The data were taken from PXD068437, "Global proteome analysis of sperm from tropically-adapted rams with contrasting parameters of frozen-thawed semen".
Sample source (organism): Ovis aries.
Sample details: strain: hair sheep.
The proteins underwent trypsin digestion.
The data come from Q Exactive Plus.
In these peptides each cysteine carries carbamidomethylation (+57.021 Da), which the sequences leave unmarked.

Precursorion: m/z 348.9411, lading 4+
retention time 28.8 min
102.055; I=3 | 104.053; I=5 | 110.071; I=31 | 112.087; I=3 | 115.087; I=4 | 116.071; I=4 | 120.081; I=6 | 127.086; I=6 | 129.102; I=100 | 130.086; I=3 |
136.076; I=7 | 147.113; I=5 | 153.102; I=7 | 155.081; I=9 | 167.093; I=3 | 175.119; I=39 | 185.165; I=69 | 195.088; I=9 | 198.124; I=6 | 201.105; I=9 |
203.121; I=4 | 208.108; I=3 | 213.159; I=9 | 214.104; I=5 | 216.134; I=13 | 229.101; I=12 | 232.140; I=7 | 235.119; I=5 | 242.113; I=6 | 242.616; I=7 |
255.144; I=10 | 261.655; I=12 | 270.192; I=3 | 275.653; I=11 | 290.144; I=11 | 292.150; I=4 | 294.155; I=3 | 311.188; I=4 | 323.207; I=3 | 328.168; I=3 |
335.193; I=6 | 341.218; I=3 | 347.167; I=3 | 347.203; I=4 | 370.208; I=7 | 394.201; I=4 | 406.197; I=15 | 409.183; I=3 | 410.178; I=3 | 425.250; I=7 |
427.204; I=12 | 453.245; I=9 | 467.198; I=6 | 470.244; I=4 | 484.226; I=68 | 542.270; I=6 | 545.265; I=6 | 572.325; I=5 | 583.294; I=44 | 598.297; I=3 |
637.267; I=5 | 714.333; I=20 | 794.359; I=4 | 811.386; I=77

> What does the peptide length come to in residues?
Length: 13 residues.

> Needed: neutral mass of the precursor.
Subtract 1.00728 from the m/z and multiply the result by 4: 1391.735 Da.

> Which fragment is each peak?
m/z 175.12: y1 +R
m/z 290.14: y2 +D
m/z 427.20: y3 +H
m/z 214.10: y3²⁺
m/z 484.23: y4 +G
m/z 242.62: y4²⁺
m/z 583.29: y5 +V
m/z 292.15: y5²⁺
m/z 714.33: y6 +M
m/z 811.39: y7 +P
m/z 406.20: y7²⁺
m/z 470.24: y8²⁺ +K
m/z 542.27: y10²⁺ +GS
m/z 394.20: y11³⁺ +P
m/z 213.16: b2 +VI
m/z 410.18: y3-NH3
m/z 467.20: y4-NH3
m/z 794.36: y7-NH3
m/z 185.17: a2
m/z 127.09: internal-PG-CO
m/z 155.08: internal-PG
m/z 167.09: internal-GH-CO
m/z 195.09: internal-GH
m/z 198.12: internal-SK-H2O
m/z 201.11: internal-PM-CO
m/z 216.13: internal-SK
m/z 229.10: internal-PM
m/z 242.11: internal-PGS
m/z 294.16: internal-VGH
m/z 328.17: internal-PMV
m/z 370.21: internal-PGSK
m/z 409.18: internal-VGHD
m/z 598.30: internal-PGSKPM
m/z 104.05: immonium M
m/z 110.07: immonium H
m/z 112.09: immonium R-NH3

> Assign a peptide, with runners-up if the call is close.
VIPGSKPMVGHDR [99%]